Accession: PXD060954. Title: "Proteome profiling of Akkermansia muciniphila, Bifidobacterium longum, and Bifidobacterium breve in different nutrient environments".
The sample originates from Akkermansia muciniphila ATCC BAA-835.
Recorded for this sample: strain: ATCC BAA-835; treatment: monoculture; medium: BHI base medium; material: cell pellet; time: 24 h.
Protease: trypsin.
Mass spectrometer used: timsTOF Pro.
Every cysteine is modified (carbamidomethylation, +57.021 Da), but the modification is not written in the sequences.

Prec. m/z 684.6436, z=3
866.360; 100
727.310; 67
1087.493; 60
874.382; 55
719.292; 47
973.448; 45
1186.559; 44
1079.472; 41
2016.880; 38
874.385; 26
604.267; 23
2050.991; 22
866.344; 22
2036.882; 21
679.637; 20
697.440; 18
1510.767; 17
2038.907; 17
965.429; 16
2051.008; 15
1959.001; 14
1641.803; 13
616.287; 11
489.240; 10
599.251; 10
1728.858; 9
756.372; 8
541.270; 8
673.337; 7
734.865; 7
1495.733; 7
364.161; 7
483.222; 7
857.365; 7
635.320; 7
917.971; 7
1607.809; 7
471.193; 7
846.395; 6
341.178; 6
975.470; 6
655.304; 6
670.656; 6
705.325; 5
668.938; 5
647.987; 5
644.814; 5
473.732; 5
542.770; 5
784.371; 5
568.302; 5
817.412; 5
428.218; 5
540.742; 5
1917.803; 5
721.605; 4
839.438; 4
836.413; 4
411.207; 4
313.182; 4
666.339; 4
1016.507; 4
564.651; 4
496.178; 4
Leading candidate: AHFDAGQFVNVFDDENAR
Confidence: 99%
Lower-ranked matches: none
PTMs: none
Precursor error: -2.1 ppm
Share of listed intensity explained: 51%
Bonds covered: 10 of 17
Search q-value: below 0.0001
Species: Akkermansia muciniphila
Precursor neutral mass: 2050.909 Da
Order not fixed by the main ion series: A1-D4, A5-G6, E15-R18
Assigned peaks: {"y7": 866.36, "b7": 727.31, "b10": 1087.49, "y6": 719.29, "b9": 973.45, "b11": 1186.56, "y9": 1079.47, "b8": 874.39, "y5": 604.27, "y8": 965.43, "y4": 489.24, "b6": 599.25, "b7++": 364.16, "y8++": 483.22, "b4": 471.19}